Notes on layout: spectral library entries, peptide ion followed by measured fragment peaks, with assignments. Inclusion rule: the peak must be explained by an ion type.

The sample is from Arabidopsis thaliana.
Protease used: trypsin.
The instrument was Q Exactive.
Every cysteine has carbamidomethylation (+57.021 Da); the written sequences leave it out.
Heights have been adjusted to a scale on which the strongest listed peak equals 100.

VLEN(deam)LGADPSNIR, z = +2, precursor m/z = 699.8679
457.23	7	b4
586.33	100	y5
772.39	11	y7
829.42	90	y8
942.50	24	y9
1057.53	29	y10
1168.57	19	y11-H2O
1186.57	33	y11
How sure: 99%